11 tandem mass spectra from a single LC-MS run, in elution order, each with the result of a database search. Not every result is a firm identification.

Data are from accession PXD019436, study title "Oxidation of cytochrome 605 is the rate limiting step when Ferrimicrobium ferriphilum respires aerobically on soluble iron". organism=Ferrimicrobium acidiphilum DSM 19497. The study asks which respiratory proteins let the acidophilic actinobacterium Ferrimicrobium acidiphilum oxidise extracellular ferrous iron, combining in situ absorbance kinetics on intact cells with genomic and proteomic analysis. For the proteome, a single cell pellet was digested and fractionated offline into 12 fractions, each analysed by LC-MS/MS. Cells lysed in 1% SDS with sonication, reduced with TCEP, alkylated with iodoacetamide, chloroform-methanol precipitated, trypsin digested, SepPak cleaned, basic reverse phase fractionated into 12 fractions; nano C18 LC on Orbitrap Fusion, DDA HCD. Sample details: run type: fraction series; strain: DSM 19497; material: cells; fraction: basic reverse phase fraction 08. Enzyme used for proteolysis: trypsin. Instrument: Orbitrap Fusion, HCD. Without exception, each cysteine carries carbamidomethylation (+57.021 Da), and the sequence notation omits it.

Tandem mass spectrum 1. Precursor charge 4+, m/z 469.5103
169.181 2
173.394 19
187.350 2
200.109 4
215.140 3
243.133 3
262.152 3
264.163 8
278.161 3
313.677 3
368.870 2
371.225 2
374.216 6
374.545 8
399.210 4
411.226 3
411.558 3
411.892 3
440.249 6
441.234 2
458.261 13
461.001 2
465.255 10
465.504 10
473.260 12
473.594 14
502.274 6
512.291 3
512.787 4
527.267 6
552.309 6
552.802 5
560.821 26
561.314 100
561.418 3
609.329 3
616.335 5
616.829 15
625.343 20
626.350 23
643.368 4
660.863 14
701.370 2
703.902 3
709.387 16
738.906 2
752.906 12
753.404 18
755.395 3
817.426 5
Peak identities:
262.15	y2
399.21	y3
200.11	y3++
527.27	y5
512.29	y9++
560.82	y10++
374.22	y10+++
660.86	y12++
709.39	y13++
473.26	y13+++
752.91	y14++
502.27	y14+++
817.43	y15++
371.23	b3
458.26	b4
278.16	b5++
626.35	b6
313.68	b6++
755.40	b7
561.31	b10++
374.55	b10+++
625.34	b11++
738.91	b14++
440.25	b4-H2O
441.23	b4-NH3
609.33	b6-NH3
552.31	b10-H2O++
552.80	b10-NH3++
616.34	b11-H2O++
616.83	b11-NH3++
465.26	prec-NH3++++
215.14	int LE-CO
243.13	int LE
411.23	int AQ[Deamidated]PL
465.50	prec-NH3++++ iso1
473.59	y13+++ iso1
753.40	y14++ iso1
Call: KLESPAQ[Deamidated]PLRQVGAHSR (0.50); or KLESPAQPLRQ[Deamidated]VGAHSR (0.45)
Source protein: Uncharacterized protein (FEAC_03250, A0A0D8FXF9) | Species: Ferrimicrobium acidiphilum | Precursor neutral mass: 1874.012 Da

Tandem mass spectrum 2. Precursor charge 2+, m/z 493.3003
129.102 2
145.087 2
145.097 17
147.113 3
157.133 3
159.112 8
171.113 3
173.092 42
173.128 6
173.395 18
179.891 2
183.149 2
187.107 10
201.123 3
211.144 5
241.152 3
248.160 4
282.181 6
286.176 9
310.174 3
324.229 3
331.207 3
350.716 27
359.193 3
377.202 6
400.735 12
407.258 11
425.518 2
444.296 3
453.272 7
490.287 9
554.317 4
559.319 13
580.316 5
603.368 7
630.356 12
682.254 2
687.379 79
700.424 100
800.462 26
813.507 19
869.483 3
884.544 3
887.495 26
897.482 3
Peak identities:
147.11	y1
248.16	y2
377.20	y3
490.29	y4
603.37	y5
700.42	y6
350.72	y6++
813.51	y7
407.26	y7++
884.54	y8
173.09	b2
286.18	b3
129.10	y1-H2O
359.19	y3-H2O
145.10	a2
183.15	int LP-CO
211.14	int LP
282.18	int ALP
324.23	int LPI
453.27	int PIIE
554.32	int PIIET
Call: TALPIIETK (0.99)
Modifications: none | Explained intensity: 54% | Source protein: ATP synthase subunit alpha (atpA, A0A0D8FX63) | Species: Ferrimicrobium acidiphilum | Precursor neutral mass: 984.586 Da | Residues the ladder does not order: none

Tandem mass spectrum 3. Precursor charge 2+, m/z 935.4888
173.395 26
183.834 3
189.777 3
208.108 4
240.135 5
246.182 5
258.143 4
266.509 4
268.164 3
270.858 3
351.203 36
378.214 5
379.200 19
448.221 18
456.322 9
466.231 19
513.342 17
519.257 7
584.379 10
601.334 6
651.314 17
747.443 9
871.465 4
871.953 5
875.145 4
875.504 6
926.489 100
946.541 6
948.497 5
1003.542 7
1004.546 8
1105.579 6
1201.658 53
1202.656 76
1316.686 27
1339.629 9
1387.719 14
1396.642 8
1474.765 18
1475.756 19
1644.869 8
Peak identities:
246.18	y2
456.32	y4
513.34	y5
584.38	y6
747.44	y7
875.50	y8
946.54	y9
1201.66	y12
601.33	y12++
1316.69	y13
1387.72	y14
1474.77	y15
1644.87	y17
871.47	y18++
208.11	b2-H2O
378.21	b4-H2O
379.20	b4-NH3
466.23	b5-NH3
651.31	b7-H2O
1339.63	b14-H2O
1396.64	b15-H2O
926.49	prec-H2O++
268.16	int PGL
1202.66	y12 iso1
1475.76	y15 iso1
Call: QPGLSAN[Deamidated]PTGAQYAGPIVK (0.90)
Modifications: deamidation on N7 | Explained intensity: 77% | Source protein: Penicillin-binding protein A (pbpA, A0A0D8FUB7) | Species: Ferrimicrobium acidiphilum | Precursor neutral mass: 1868.963 Da | Residues the ladder does not order: G3-L4, P8-G10, P16-I17, V18-K19

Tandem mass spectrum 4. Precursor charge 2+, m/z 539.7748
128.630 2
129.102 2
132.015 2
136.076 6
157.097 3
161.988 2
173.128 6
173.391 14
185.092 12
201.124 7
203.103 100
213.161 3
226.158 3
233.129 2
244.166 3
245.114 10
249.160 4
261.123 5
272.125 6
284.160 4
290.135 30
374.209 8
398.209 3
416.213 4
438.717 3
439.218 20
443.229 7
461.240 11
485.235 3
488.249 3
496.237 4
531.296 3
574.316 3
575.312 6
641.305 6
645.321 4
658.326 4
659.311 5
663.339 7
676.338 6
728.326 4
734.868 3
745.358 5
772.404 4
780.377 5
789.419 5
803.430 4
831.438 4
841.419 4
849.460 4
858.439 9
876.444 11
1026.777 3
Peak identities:
203.10	y2
290.14	y3
663.34	y6
201.12	b2
416.21	b4
676.34	b6
789.42	b7
876.44	b8
185.09	y2-H2O
272.13	y3-H2O
645.32	y6-H2O
284.16	b3-H2O
398.21	b4-H2O
496.24	b5-NH3
658.33	b6-H2O
659.31	b6-NH3
858.44	b8-H2O
173.13	a2
233.13	int PY-CO
261.12	int PY
374.21	int PYL
461.24	int PYLS
488.25	int NPYL
136.08	imm Y
Call: LSTNPYLSPS (0.99)
Modifications: none | Explained intensity: 65% | Source protein: DUF8094 domain-containing protein (FEAC_28360, A0A0D8FQL1) | Species: Ferrimicrobium acidiphilum | Precursor neutral mass: 1077.535 Da | Residues the ladder does not order: L1-S2, T3-N4, P5-Y6, P9-S10

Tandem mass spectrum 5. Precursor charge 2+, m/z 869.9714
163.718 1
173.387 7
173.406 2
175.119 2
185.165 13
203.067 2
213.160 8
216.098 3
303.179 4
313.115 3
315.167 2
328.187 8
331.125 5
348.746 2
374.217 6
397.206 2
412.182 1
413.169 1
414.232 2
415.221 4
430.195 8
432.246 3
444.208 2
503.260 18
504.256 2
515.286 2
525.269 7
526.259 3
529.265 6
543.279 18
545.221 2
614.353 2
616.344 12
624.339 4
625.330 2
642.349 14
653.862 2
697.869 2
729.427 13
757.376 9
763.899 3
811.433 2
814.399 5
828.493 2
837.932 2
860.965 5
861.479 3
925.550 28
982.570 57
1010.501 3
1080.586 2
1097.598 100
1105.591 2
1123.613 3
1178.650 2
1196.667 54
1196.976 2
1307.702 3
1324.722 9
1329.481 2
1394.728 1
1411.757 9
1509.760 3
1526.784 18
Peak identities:
175.12	y1
303.18	y3
374.22	y4
503.26	y5
616.34	y6
729.43	y7
828.49	y8
925.55	y9
982.57	y10
1097.60	y11
1196.67	y12
1324.72	y13
1411.76	y14
1526.78	y15
763.90	y15++
213.16	b2
328.19	b3
415.22	b4
543.28	b5
642.35	b6
757.38	b7
814.40	b8
1123.61	b11
1178.65	y12-H2O
1307.70	y13-NH3
653.86	y13-H2O++
1394.73	y14-NH3
697.87	y14-NH3++
1509.76	y15-NH3
811.43	y16-H2O++
397.21	b4-H2O
525.27	b5-H2O
526.26	b5-NH3
624.34	b6-H2O
1105.59	b11-H2O
185.17	a2
515.29	a5
614.35	a6
860.97	prec-H2O++
203.07	int DS
216.10	int SQ
313.12	int DSQ-H2O
315.17	int SQV
331.13	int DSQ
430.20	int DSQV
444.21	int IDSQ
Call: VIDSQVDGPVLIEAGAR (0.99)
Modifications: none | Explained intensity: 91% | Source protein: Glucose-1-phosphate thymidylyltransferase (rmlA, A0A0D8FY68) | Species: Ferrimicrobium acidiphilum | Precursor neutral mass: 1737.928 Da | Residues the ladder does not order: V1-I2, G15-A16

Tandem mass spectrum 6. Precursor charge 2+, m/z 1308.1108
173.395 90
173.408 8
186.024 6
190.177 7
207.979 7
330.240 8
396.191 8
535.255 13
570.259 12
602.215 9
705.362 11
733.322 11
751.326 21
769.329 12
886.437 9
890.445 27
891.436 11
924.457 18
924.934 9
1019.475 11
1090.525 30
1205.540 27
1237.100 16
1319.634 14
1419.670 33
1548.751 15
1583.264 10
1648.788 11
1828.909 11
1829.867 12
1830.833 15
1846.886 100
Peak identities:
535.26	y4
705.36	y6
890.45	y8
1019.48	y9
1090.53	y10
1205.54	y11
1419.67	y13
1648.79	y15
1846.89	y17
769.33	b8
1828.91	y17-H2O
1829.87	y17-NH3
751.33	b8-H2O
Call: LSGSSSSYPTTQTLDAQ[Deamidated]ANGLCLDK (0.50); or LSGSSSSYPTTQTLDAQAN[Deamidated]GLCLDK (0.40)
Source protein: Septum formation-related domain-containing protein (FEAC_27440, A0A0D8FRB0) | Species: Ferrimicrobium acidiphilum | Precursor neutral mass: 2614.207 Da

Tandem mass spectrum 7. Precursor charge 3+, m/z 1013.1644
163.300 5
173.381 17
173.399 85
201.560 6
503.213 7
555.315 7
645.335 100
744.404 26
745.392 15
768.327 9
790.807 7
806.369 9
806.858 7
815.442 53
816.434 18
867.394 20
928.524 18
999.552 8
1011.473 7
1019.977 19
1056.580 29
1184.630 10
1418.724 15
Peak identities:
645.34	y6
744.40	y7
815.44	y8
928.52	y9
999.55	y10
1056.58	y11
1184.63	y12
768.33	b7
867.39	b8
Call: TFVDSM[Oxidation]AVTAN[Deamidated]GSELALEQGAIAVPASQSR (0.90)
Modifications: oxidation on M6 and deamidation on N11 | Explained intensity: 55% | Source protein: WD40-like Beta Propeller Repeat protein (FEAC_03170, A0A0D8FXK3) | Species: Ferrimicrobium acidiphilum | Precursor neutral mass: 3036.471 Da | Residues the ladder does not order: T1-A7, T9-E18, P25-R30

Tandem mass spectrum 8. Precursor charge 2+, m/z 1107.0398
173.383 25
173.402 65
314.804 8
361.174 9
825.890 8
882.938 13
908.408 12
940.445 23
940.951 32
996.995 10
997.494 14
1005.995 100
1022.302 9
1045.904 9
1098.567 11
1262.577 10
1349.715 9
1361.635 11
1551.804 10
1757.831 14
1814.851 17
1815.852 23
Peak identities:
361.17	y3
1361.64	y12
1757.83	y15
1814.85	y16
1006.00	y18++
1551.80	b14
997.00	y18-H2O++
997.49	y18-NH3++
882.94	b16-NH3++
1815.85	y16 iso1
Call: TTPVGPWLVTRDEVDDANDL (0.90)
Modifications: none | Explained intensity: 50% | Source protein: Ureidoglycolate lyase (FEAC_00460, A0A0D8FY25) | Species: Ferrimicrobium acidiphilum | Precursor neutral mass: 2212.065 Da | Residues the ladder does not order: P3-V4, P6-L8, V9-V14, D15-A17, N18-L20

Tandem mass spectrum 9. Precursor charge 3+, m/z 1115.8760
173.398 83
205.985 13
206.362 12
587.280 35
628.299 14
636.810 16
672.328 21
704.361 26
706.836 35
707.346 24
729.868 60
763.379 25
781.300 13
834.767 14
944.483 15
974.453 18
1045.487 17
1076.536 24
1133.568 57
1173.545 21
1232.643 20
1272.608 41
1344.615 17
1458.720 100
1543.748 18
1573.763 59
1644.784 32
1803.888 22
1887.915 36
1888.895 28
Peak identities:
704.36	y6
1076.54	y9
1133.57	y10
1232.64	y11
1458.72	y13
729.87	y13++
1573.76	y14
1644.78	y15
974.45	b8
1045.49	b9
1173.55	b10
587.28	b10++
1272.61	b11
636.81	b11++
672.33	b12++
1543.75	b14
1887.92	b18
628.30	b11-NH3++
706.84	b13-H2O++
763.38	b14-H2O++
Call: ETESREQ[Deamidated]IAQVASISAADPEVGQMISEAIER (0.80)
Precursor neutral mass: 3344.606 Da

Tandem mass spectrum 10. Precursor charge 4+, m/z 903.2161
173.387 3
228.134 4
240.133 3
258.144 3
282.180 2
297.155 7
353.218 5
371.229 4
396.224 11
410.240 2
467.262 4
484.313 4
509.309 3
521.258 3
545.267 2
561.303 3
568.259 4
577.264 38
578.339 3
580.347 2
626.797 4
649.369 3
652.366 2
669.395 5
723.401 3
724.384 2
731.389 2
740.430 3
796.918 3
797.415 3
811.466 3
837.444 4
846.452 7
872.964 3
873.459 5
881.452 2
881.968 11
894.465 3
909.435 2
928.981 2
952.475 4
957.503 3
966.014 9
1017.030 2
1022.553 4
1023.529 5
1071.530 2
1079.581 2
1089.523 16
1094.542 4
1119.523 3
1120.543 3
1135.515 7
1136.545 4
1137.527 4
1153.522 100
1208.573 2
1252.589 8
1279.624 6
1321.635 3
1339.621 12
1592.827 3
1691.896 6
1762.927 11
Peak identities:
521.26	y5
909.44	y8
1153.52	y10
577.26	y10++
1252.59	y11
626.80	y11++
1339.62	y12
258.14	b3
371.23	b4
484.31	b5
669.40	b7
740.43	b8
811.47	b9
731.39	b16++
1592.83	b17
796.92	b17++
1691.90	b18
846.45	b18++
1762.93	b19
881.97	b19++
966.01	b21++
1022.55	b22++
1079.58	b23++
1089.52	y10-CH4SO
1135.52	y10-H2O
545.27	y10-CH4SO++
568.26	y10-H2O++
240.13	b3-H2O
353.22	b4-H2O
580.35	b6-H2O
652.37	b7-NH3
723.40	b8-NH3
837.44	b18-H2O++
872.96	b19-H2O++
873.46	b19-NH3++
957.50	b21-NH3++
228.13	int LN
282.18	int PAL
396.22	int PALN
509.31	int PALNL
797.42	b17++ iso1
Call: AVSLLNAAAGNGIAHTMVAPALNLSVPM[Oxidation]W[Dioxidation]GLSGTEK (0.80)
Precursor neutral mass: 3608.835 Da

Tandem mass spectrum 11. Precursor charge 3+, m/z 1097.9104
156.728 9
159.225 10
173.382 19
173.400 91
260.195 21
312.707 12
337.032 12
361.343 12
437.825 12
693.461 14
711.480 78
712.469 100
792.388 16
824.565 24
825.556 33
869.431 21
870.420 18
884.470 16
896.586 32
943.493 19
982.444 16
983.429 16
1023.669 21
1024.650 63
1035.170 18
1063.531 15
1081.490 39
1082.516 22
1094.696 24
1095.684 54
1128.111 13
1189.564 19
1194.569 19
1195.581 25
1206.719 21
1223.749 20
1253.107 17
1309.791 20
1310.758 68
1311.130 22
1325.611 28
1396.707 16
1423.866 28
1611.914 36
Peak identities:
260.20	y2
712.47	y6
825.56	y7
896.59	y8
1024.65	y9
1095.68	y10
1223.75	y11
1310.76	y12
1423.87	y13
1611.91	y15
982.44	b9
1081.49	b10
1194.57	b11
1325.61	b12
1206.72	y11-NH3
1195.58	b11 iso1
Call: AMTTFSSQQVLMQAGVGMLSQAQALPQ[Deamidated]LILK (0.65); or AMTTFSSQQVLMQAGVGMLSQAQ[Deamidated]ALPQLILK (0.10)
Precursor neutral mass: 3290.709 Da